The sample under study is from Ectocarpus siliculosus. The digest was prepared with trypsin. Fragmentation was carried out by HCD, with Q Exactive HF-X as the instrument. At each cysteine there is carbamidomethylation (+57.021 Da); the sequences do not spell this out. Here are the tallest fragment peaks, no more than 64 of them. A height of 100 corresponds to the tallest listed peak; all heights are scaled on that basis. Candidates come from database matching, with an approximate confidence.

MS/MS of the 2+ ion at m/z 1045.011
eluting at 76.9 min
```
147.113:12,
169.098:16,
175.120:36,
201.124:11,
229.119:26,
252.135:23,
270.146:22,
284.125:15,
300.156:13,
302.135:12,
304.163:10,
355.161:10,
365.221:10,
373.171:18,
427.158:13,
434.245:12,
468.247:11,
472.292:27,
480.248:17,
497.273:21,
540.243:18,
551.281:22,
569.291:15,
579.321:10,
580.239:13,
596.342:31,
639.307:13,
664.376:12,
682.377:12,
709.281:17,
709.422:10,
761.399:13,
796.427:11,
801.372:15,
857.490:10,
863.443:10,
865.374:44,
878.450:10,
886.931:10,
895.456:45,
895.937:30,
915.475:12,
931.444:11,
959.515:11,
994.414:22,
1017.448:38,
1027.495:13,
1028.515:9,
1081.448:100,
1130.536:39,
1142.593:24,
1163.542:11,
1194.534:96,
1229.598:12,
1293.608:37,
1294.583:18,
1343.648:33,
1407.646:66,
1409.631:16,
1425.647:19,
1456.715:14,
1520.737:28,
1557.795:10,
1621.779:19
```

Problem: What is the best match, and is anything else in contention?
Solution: LDAPATLNVISEGVEM[Oxidation]EER
Match probability: 0.99
Other candidates: none in contention

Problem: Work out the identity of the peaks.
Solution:
1081.448 y9
1194.534 y10
1407.646 y12
865.374 y7
1130.536 y10-CH4SO
1017.448 y9-CH4SO
1293.608 y11
175.120 y1
1343.648 y12-CH4SO
596.342 int(PATLNV)
1520.737 y13
229.119 b2
252.135 int(PAT-H2O)
994.414 y8
270.146 int(PAT)
551.281 b6-H2O
497.273 int(PATLN)
1621.779 y14
373.171 int(SEGV)
709.281 y5
169.098 int(AP)
569.291 b6
284.125 int(DAP)
801.372 y7-CH4SO
580.239 y4
300.156 b3
664.376 b7-H2O
1229.598 y11-CH4SO
682.377 b7
796.427 b8
468.247 b5
201.124 a2
355.161 int(DAPA)
886.931 y16-NH3 2+
878.450 b9-NH3
304.163 y2

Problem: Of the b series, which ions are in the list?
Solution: b2, b3, b5, b6, b7 and b8.

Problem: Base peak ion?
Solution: m/z 1081.448 is identified as y9, representing the last 9 residues (SEGVEMEER), charge 1+.

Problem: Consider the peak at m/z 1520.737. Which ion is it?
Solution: At m/z 1520.737: y13, corresponding to the last 13 residues (LNVISEGVEMEER), charge 1+.

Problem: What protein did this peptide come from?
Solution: CS domain-containing protein (Partial) (Esi_0292_0013, D8LKA9), residues 145 to 163.